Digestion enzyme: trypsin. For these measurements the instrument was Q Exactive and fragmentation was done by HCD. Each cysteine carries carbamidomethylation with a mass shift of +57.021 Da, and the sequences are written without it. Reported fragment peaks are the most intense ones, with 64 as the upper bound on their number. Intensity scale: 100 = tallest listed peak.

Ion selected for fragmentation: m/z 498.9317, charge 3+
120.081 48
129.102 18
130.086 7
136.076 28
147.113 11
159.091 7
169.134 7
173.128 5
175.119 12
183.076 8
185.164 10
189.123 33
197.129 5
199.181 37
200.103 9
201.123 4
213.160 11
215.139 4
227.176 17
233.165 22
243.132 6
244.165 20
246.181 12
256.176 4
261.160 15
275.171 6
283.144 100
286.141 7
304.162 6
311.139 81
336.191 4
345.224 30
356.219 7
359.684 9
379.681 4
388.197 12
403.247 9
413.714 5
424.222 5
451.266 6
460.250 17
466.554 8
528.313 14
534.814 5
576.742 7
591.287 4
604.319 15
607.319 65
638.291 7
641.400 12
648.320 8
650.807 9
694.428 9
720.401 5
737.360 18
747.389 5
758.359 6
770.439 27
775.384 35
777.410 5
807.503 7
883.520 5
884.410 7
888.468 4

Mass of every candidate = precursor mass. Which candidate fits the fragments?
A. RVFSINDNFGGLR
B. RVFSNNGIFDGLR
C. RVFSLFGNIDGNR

Chosen: B (RVFSNNGIFDGLR). Totals of matched b and y ions: 4 for A, 13 for B and 3 for C.

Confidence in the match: 0.99
Interpreted peaks: 120.081 is b2-NH3++, 175.119 is y1, 256.176 is b2, 286.141 is int(DGL), 304.162 is y5++, 345.224 is y3, 359.684 is b6++, 379.681 is b7-NH3++, 388.197 is b7++, 403.247 is b3, 460.250 is y4, 604.319 is b5, 607.319 is y5, 720.401 is y6, 747.389 is a7, 758.359 is b7-NH3, 775.384 is b7, 888.468 is b8